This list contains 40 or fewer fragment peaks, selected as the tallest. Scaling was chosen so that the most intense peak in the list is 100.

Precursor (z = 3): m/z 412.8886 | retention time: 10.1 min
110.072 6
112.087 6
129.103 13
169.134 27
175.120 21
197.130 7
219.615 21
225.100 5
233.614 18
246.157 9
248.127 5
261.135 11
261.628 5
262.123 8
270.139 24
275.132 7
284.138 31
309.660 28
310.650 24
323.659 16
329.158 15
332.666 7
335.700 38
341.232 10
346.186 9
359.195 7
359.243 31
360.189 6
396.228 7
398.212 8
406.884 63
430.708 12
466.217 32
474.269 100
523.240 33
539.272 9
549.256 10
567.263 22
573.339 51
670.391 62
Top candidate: GDRHTPVDIAR
Certainty: 0.99
Modifications: none
Elemental formula: C51H85N19O17
Error: +5.6 ppm
Share of listed intensity explained: 75%
Backbone bonds with an ion: 8 of 10
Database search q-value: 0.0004
From protein: Signal recognition particle protein (ffh, A0A1M6KU80)
Observed mass: 1235.644 Da
Termini: one end was not made by the enzyme
Order taken from the database: G1-R3
Annotation: [(110.072, "imm H"), (112.087, "imm R-17"), (169.134, "internal PV-28"), (175.120, "y1"), (197.130, "internal PV"), (225.100, "b4-17^2"), (233.614, "b4^2"), (246.157, "y2"), (275.132, "b5-18^2"), (284.138, "b5^2"), (323.659, "b6-18^2"), (329.158, "b3"), (332.666, "b6^2"), (335.700, "y6^2"), (341.232, "y3-18"), (359.243, "y3"), (406.884, "prec-18^3"), (430.708, "b8-18^2"), (466.217, "b4"), (474.269, "y4"), (539.272, "a5"), (549.256, "b5-18"), (567.263, "b5"), (573.339, "y5"), (670.391, "y6")]

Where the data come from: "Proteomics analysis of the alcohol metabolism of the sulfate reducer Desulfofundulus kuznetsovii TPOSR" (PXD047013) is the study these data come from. In terms of species, the sample is from Desulfofundulus sp. TPOSR. Sample conditions: strain: TPOSR (DSM 110707); genome: GCF_011393055.1; material: cells; treatment: methanol (20 mM) as electron donor; time: mid-exponential phase. The proteins had been digested by trypsin. Measured on Orbitrap Exploris 480 (HCD).